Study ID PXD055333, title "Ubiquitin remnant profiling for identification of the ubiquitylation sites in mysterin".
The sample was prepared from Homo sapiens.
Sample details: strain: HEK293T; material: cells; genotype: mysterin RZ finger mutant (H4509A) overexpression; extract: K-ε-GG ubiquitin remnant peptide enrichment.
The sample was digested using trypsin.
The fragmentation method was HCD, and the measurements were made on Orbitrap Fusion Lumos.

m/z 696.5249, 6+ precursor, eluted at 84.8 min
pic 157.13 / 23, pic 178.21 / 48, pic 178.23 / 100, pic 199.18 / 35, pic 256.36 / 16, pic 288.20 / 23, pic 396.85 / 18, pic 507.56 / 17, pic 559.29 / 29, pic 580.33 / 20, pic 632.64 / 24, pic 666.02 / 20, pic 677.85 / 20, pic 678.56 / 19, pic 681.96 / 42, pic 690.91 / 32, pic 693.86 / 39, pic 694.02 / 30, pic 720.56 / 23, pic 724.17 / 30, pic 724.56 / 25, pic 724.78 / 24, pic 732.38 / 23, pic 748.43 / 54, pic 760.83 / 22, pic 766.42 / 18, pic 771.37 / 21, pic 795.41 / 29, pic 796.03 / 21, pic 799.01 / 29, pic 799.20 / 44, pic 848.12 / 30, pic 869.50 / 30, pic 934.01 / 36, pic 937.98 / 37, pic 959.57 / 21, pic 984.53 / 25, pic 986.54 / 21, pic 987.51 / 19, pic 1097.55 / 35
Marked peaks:
y2 +LR 288.20
y11++ 690.91
y12++ +D 748.43
y13++ +K[GG] 869.50
y14++ +E 934.01
b5 559.29
b7 +PD 771.37
b13++ 760.83
b13+++ 507.56
a2 157.13
Rank 1: AIMKDPDDHTVC[Carbamidomethyl]HLLFANQTEK[GG]DILLRPELEELR
Probability: 0.90
Mods: carbamidomethylation on C12 and a diglycine remnant of ubiquitin on K22 | Molecular formula: C181H293N51O58S2 | Calculated monoisotopic mass: 4173.0987 Da | Order not shown by the fragments: A1-D5, P6-D7, D8-H13, L14-T20, I24-E32, L33-R34